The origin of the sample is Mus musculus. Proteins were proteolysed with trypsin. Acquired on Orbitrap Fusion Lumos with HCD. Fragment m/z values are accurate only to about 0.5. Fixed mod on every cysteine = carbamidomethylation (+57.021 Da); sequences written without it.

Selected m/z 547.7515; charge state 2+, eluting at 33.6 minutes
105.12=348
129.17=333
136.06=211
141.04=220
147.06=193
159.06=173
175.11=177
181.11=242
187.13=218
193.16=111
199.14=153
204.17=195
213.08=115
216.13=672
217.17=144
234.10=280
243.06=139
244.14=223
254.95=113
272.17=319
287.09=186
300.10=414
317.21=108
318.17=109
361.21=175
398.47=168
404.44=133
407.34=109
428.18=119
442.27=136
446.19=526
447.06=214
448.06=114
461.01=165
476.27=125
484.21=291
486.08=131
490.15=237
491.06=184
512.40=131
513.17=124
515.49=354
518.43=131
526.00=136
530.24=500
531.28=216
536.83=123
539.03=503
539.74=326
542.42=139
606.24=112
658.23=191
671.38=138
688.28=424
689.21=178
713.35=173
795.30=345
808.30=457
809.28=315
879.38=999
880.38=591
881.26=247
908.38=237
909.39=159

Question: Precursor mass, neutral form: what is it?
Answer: A neutral mass of 1093.488 Da follows from (m/z − 1.00728) × 2.

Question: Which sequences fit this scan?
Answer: SQASDDSSLGK - very high

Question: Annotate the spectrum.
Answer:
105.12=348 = none
129.17=333 = y1-H2O
136.06=211 = none
141.04=220 = none
147.06=193 = y1
159.06=173 = none
175.11=177 = none
181.11=242 = none
187.13=218 = y2-NH3
193.16=111 = none
199.14=153 = b2-NH3
204.17=195 = y2
213.08=115 = none
216.13=672 = b2
217.17=144 = none
234.10=280 = none
243.06=139 = none
244.14=223 = none
254.95=113 = none
272.17=319 = none
287.09=186 = b3
300.10=414 = none
317.21=108 = y3
318.17=109 = none
361.21=175 = y7^2
398.47=168 = none
404.44=133 = none
407.34=109 = none
428.18=119 = none
442.27=136 = none
446.19=526 = none
447.06=214 = none
448.06=114 = none
461.01=165 = none
476.27=125 = none
484.21=291 = none
486.08=131 = none
490.15=237 = none
491.06=184 = none
512.40=131 = none
513.17=124 = none
515.49=354 = none
518.43=131 = none
526.00=136 = none
530.24=500 = none
531.28=216 = none
536.83=123 = none
539.03=503 = precursor-H2O^2
539.74=326 = precursor-NH3^2
542.42=139 = none
606.24=112 = y6
658.23=191 = none
671.38=138 = none
688.28=424 = none
689.21=178 = none
713.35=173 = none
795.30=345 = none
808.30=457 = y8
809.28=315 = none
879.38=999 = y9
880.38=591 = y9+i
881.26=247 = none
908.38=237 = none
909.39=159 = none

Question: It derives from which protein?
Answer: GATOR1 complex protein DEPDC5 (Depdc5, P61460), residues 518 to 528.

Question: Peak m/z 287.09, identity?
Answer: What appears at m/z 287.09 is b3, namely the first 3 residues (SQA), charge 1+.